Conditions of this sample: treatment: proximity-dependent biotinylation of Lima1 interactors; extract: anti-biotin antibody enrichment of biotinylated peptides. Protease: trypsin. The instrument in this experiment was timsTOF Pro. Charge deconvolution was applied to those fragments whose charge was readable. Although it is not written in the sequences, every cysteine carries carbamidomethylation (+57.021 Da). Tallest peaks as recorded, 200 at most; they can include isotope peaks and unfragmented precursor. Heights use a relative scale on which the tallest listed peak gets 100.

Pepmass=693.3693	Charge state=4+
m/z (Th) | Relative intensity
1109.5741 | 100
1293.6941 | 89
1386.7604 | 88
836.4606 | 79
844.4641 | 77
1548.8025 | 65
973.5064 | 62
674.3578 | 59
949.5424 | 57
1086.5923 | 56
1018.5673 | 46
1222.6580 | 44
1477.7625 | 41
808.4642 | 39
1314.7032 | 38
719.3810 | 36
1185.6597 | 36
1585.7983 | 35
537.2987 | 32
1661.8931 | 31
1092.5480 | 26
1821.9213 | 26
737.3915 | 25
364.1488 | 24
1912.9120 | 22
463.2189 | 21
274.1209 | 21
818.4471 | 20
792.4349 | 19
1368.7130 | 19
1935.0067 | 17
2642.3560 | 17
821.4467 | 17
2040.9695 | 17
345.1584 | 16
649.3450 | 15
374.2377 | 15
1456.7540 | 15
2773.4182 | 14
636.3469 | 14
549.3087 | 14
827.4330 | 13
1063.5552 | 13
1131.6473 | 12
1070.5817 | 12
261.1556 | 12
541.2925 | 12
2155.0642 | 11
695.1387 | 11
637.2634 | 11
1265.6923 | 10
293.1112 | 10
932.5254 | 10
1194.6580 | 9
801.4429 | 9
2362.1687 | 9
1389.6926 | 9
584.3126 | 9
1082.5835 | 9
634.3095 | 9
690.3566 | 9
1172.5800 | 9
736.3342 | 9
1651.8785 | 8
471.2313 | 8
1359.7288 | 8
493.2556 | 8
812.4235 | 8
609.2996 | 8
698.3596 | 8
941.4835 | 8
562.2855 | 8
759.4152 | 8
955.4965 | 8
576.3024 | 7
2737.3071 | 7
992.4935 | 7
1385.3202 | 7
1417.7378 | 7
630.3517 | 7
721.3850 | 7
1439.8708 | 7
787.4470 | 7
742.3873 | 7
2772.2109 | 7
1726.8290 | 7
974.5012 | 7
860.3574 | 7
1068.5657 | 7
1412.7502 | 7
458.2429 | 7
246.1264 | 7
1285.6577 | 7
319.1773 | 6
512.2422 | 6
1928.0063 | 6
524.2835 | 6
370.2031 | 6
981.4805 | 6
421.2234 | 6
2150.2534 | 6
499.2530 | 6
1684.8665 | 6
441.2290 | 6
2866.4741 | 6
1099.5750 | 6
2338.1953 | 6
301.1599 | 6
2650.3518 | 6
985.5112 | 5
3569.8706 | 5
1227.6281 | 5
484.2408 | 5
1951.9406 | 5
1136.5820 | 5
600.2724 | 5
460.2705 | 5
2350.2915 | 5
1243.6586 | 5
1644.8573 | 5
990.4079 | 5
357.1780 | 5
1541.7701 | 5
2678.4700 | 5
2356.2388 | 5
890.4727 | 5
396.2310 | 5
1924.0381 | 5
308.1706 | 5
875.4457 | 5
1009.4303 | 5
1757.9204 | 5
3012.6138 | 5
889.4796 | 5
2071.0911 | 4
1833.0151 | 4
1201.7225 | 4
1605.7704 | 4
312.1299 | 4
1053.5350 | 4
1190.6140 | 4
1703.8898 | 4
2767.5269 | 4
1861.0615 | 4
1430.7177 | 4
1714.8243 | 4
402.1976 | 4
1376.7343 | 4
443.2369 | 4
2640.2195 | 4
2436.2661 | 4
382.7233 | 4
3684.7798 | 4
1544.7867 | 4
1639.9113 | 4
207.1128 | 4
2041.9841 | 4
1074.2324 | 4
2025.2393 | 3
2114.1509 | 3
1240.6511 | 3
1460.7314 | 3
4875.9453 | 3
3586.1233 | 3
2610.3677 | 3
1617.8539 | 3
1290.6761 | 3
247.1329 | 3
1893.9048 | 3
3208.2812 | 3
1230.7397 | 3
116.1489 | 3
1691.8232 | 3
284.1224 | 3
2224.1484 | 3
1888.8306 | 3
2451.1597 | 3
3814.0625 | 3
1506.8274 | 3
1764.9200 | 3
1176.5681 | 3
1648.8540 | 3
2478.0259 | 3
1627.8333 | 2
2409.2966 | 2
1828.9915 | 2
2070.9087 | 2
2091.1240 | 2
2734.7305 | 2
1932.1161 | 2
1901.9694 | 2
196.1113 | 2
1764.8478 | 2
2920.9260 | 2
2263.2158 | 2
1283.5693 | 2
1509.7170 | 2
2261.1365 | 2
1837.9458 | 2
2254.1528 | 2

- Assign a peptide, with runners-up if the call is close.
  KPVSHSTVLCIAYEVLEGLHYLNK [confident]

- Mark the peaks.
  246.1264 internal LC-CO, 261.1556 y2, 274.1209 internal LC, 293.1112 internal YE, 308.1706 internal GLH, 312.1299 internal SHS, 345.1584 internal CIA, 364.1488 internal AYE, 374.2377 y3, 458.2429 internal LCIA, 463.2189 internal AYEV, 471.2313 internal GLHY, 493.2556 y12+++, 537.2987 y4, 549.3087 b5, 609.2996 internal PVSHST, 636.3469 b6, 649.3450 y11-NH3++, 674.3578 y5, 719.3810 b7-H2O, 737.3915 b7, 787.4470 y6, 808.4642 a8, 818.4471 b8-H2O, 827.4330 y7-NH3, 836.4606 b8, 844.4641 y7, 875.4457 b23+++, 890.4727 b16-H2O++, 932.5254 b9-NH3, 949.5424 b9, 955.4965 y8-H2O, 973.5064 y8, 974.5012 y8 13C, 1086.5923 y9, 1092.5480 b10-NH3, 1109.5741 b10, 1185.6597 y10, 1194.6580 a11, 1222.6580 b11, 1265.6923 a12, 1293.6941 b12, 1314.7032 y11, 1456.7540 b13, 1460.7314 y12-NH3, 1477.7625 y12, 1548.8025 y13, 1585.7983 b14, 1644.8573 y14-NH3, 1661.8931 y14, 1684.8665 b15, 1821.9213 y15, 1935.0067 y16, 2642.3560 y23

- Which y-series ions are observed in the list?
  y2, y3, y4, y5, y6, y7, y8, y9, y10, y11, y12, y13, y14, y15, y16 and y23.